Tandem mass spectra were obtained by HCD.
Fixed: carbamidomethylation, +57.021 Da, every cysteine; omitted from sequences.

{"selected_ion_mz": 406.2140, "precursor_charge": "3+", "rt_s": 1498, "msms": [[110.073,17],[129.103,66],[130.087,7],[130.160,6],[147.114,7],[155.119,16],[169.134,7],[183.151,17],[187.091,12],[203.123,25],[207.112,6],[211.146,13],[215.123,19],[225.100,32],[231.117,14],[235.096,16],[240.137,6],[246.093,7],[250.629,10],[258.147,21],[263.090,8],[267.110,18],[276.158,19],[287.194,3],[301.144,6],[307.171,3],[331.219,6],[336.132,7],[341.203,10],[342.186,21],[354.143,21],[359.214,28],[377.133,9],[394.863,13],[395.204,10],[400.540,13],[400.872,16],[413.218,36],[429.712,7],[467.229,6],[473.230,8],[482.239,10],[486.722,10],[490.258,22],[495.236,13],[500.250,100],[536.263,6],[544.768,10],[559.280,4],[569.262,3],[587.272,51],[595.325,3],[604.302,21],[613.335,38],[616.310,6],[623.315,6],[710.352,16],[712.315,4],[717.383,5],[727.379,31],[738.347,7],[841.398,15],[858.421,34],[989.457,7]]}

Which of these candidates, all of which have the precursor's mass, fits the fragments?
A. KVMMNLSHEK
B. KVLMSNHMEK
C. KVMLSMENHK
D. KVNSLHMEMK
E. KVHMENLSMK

A. b and y ions with a match: 18 for A, 5 for B, 8 for C, 5 for D and 4 for E.

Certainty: very strong, 99%
Fragment matches: y1 = 147.114; y2 = 276.158; y3 = 413.218; y3²⁺ = 207.112; y4 = 500.250; y4²⁺ = 250.629; y5 = 613.335; y5²⁺ = 307.171; y6 = 727.379; y7 = 858.421; y7²⁺ = 429.712; y8 = 989.457; y8²⁺ = 495.236; y9²⁺ = 544.768; b3 = 359.214; b4 = 490.258; b5 = 604.302; b6 = 717.383; y1-H2O = 129.103; y1-NH3 = 130.087; y2-H2O = 258.147; y3-H2O = 395.204; y4-H2O = 482.239; y5-H2O = 595.325; y6-NH3 = 710.352; y7-NH3 = 841.398; y8-NH3²⁺ = 486.722; b2-NH3 = 211.146; b3-H2O = 341.203; b3-NH3 = 342.186; b4-NH3 = 473.230; b5-NH3 = 587.272; a3 = 331.219; precursor-NH3³⁺ = 400.540; internal-VM-CO = 203.123; internal-SH = 225.100; internal-VM = 231.117; internal-MM-CO = 235.096; internal-MN = 246.093; internal-MM = 263.090; internal-HE = 267.110; internal-SHE-H2O = 336.132; internal-SHE = 354.143; internal-MMN = 377.133; internal-LSHE = 467.229; imm. H = 110.073; precursor-NH3³⁺ 13C = 400.872